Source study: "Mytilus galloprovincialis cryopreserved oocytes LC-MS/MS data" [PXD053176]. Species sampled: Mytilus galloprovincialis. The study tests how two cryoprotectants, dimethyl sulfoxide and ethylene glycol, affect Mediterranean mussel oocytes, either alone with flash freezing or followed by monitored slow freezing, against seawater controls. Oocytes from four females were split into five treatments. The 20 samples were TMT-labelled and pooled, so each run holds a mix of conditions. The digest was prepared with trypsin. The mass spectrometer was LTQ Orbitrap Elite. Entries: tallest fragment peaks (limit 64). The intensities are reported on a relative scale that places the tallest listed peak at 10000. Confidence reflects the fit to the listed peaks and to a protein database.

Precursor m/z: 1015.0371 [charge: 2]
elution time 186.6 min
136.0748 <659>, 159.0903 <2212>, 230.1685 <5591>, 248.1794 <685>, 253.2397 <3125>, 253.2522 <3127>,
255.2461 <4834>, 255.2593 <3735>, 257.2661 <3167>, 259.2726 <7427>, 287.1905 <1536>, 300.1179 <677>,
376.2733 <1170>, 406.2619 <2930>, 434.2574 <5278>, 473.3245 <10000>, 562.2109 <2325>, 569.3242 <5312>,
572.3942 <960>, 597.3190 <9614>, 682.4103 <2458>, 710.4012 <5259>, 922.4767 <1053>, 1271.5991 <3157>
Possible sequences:
- [+229.1629]-GFYLPDSFDWVPK[+229.1629] [99%]
Mods: a TMT 6/10/11-plex tag on the N-terminus and a TMT 6/10/11-plex tag on K13
Monoisotopic mass: 2028.0762 Da
Error: -8.2 ppm
Bond coverage: 9 of 12
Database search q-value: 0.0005
Protein: Cathepsin F (MGAL_10B018300, A0A8B6FYR5)
Organism: Mytilus galloprovincialis
Fragment ions:
376.2733 y1+ +K[+229.1629]
473.3245 y2+ +P
572.3942 y3+ +V
287.1905 b1+ +[+229.1629]-G
434.2574 b2+ +F
597.3190 b3+ +Y
710.4012 b4+ +L
922.4767 b6+ +PD
1271.5991 b9+ +SFD
406.2619 a2+
569.3242 a3+
682.4103 a4+
300.1179 internal PDS
562.2109 internal PDSFD
136.0748 imm. Y
159.0903 imm. W
230.1685 intact tag